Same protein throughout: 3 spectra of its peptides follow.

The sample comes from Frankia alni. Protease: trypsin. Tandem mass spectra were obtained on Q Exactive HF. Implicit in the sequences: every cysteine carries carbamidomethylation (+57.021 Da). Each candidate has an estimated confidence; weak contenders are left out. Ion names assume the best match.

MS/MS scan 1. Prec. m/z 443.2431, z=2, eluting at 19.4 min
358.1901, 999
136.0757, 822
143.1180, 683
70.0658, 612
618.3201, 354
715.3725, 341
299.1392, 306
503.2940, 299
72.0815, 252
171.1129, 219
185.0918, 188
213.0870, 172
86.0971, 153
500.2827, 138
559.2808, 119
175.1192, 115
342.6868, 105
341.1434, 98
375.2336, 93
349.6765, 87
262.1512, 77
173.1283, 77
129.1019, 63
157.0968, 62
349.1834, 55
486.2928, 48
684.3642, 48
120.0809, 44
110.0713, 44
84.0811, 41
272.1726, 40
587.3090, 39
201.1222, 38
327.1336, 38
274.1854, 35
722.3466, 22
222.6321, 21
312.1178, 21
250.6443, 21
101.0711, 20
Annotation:
mz,ion
358.1901,y6 2+
143.1180,a2
70.0658,immonium P
618.3201,y5
715.3725,y6
503.2940,y4
72.0815,immonium V
171.1129,b2
185.0918,internal-PD-CO
213.0870,internal-PD
86.0971,immonium L/I
175.1192,y1
341.1434,internal-PDQ
375.2336,y3
349.6765,y6-NH3 2+
262.1512,y2
173.1283,internal-IS-CO
349.1834,y6-H2O 2+
201.1222,internal-IS
101.0711,immonium Q
Possible identities:
1) AVPDQISR (prob. 99%)

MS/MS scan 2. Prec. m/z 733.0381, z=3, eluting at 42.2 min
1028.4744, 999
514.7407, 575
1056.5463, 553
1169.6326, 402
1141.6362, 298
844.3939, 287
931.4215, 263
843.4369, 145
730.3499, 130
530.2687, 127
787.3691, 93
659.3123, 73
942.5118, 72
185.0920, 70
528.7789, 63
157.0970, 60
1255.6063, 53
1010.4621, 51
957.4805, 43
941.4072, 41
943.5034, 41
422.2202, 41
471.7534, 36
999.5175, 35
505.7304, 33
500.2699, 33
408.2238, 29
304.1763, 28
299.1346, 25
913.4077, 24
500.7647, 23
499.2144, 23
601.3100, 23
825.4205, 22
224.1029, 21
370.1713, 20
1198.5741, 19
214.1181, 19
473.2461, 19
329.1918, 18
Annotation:
mz,ion
1028.4744,y12
514.7407,y12 2+
1056.5463,b10
1169.6326,b11
1141.6362,a11
844.3939,y10
931.4215,y11
843.4369,b7
730.3499,b6
530.2687,y6
787.3691,y9
659.3123,y7
942.5118,b8
185.0920,internal-PS
528.7789,b10 2+
157.0970,internal-VG
1255.6063,y15
1010.4621,y12-H2O
422.2202,b7 2+
471.7534,b8 2+
999.5175,b9
505.7304,y12-H2O 2+
500.2699,b9 2+
304.1763,b2
299.1346,internal-PSGG
913.4077,y11-H2O
499.2144,internal-PSGGAE
601.3100,b5
825.4205,b7-H2O
370.1713,internal-PSGGA
1198.5741,y14
214.1181,internal-VGG
473.2461,y5
329.1918,y3
Possible identities:
1) FRPAEELVGGLPSGGAEGGSGPR (prob. 99%)

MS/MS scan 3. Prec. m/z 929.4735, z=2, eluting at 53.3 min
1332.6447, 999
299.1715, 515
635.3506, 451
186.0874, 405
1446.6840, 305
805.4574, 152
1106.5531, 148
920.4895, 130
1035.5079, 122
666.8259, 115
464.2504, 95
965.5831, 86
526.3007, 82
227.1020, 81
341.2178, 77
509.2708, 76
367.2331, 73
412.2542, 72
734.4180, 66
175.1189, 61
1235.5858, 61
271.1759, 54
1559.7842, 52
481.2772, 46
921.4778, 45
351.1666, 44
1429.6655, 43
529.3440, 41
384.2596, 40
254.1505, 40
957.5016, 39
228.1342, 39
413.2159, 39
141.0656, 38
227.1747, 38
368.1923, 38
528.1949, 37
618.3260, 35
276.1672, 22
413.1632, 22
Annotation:
mz,ion
1332.6447,y12
299.1715,b3
635.3506,y5
186.0874,b2
1446.6840,y13
805.4574,y7
1106.5531,y10
920.4895,y8
1035.5079,y9
666.8259,y12 2+
526.3007,b5
227.1020,internal-PE
341.2178,internal-NLL
509.2708,b5-NH3
412.2542,b4
734.4180,y6
175.1189,y1
1235.5858,y11
271.1759,a3
1559.7842,y14
1429.6655,y13-NH3
384.2596,a4
228.1342,internal-NL
227.1747,internal-LL
528.1949,internal-PEADD
618.3260,y5-NH3
276.1672,y2
Possible identities:
1) ANLLNPEADDAVPYVTR (prob. 99%)

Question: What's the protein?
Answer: Pyruvate dehydrogenase E1 component (aceE, Q0RFQ0).

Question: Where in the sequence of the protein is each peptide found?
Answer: FRPAEELVGGLPSGGAEGGSGPR (739-761), ANLLNPEADDAVPYVTR (810-826), AVPDQISR (844-851).

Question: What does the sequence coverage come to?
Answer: A total of 48 of 926 residues (5%).